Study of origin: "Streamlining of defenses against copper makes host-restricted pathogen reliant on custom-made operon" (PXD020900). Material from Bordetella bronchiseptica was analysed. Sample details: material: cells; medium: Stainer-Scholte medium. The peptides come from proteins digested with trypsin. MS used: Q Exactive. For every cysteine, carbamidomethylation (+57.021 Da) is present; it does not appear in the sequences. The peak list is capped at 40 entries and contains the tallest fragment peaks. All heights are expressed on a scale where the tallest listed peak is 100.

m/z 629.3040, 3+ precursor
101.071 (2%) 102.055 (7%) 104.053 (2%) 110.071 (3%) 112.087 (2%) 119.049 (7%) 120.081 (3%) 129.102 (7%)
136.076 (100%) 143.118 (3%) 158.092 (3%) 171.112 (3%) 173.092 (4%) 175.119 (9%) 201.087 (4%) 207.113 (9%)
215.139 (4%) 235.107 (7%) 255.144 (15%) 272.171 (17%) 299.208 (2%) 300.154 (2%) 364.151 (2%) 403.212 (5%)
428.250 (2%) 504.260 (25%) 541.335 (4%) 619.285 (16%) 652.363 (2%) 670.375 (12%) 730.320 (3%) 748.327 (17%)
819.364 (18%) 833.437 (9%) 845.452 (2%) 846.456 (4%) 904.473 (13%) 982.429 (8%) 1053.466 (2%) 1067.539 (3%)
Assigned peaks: [(175.119, "y1"), (272.171, "y2"), (403.212, "y3"), (504.260, "y4"), (619.285, "y5"), (748.327, "y6"), (819.364, "y7"), (982.429, "y8"), (1053.466, "y9"), (299.208, "b3"), (428.250, "b4"), (541.335, "b5"), (670.375, "b6"), (833.437, "b7"), (904.473, "b8"), (1067.539, "b9"), (158.092, "y1-NH3"), (255.144, "y2-NH3"), (730.320, "y6-H2O"), (652.363, "b6-H2O"), (143.118, "internal AV-CO"), (171.112, "internal AV"), (173.092, "internal AE-CO"), (201.087, "internal AE"), (207.113, "internal YA-CO"), (235.107, "internal YA"), (300.154, "internal AVE"), (364.151, "internal EYA"), (102.055, "immonium E"), (104.053, "immonium M"), (112.087, "immonium R-NH3"), (136.076, "immonium Y")]
Interpretation: KAVELEYAYAEDTMPR
Certainty: 99%
Molecular formula: C83H128N20O28S; Theoretical neutral mass: 1884.8928 Da; Share of listed intensity explained: 91%; Bond coverage: 13 of 15; Order taken from the database: K1-V3